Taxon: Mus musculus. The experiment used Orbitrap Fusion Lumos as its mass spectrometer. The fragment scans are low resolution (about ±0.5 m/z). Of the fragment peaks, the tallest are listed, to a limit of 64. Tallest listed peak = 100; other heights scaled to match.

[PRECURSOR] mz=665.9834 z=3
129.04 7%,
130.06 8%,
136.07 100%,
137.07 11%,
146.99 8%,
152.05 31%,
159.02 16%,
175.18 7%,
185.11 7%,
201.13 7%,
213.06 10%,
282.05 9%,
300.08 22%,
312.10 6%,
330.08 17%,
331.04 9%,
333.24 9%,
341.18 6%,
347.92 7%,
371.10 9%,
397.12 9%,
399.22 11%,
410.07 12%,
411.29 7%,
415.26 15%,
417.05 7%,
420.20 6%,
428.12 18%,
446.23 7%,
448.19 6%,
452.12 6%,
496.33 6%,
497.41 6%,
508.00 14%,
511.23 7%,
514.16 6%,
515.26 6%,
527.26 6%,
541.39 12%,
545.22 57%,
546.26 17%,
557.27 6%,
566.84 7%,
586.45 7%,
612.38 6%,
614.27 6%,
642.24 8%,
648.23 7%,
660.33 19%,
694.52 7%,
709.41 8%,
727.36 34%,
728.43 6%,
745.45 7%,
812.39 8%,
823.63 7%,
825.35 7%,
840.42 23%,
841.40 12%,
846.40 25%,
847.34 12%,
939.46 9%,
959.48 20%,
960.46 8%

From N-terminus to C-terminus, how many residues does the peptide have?
18 amino acid residues.

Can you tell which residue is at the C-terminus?
Lysine, i.e. K.

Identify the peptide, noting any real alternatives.
#1 ISVGS(ph)DADLVIWDPDSVK - fairly high
#2 IS(ph)VGSDADLVIWDPDSVK - very low
The peaks do not settle the modification site.

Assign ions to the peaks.
146.99 (y1) | 333.24 (y3) | 448.19 (y4) | 545.22 (y5) | 660.33 (y6) | 846.40 (y7) | 959.48 (y8) | 586.45 (y10^2) | 201.13 (b2) | 300.08 (b3) | 825.35 (b8) | 130.06 (y1-NH3) | 642.24 (y6-H2O) | 612.38 (b7-H3PO4) | 727.36 (b8-H3PO4) | 939.46 (b10-H3PO4) | 566.84 (b11-H2O^2) | 159.02 (imm(W)) | 546.26 (y5 iso1) | 728.43 (b8-H3PO4 iso1) | 847.34 (y7 iso1) | 960.46 (y8 iso1)

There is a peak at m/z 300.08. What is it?
The peak at m/z 300.08 is b3: the first 3 residues (ISV), charge 1+.

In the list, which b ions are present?
b2, b3 and b8.

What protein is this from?
Dihydropyrimidinase-related protein 2 (Dpysl2, O08553), residues 401 to 418.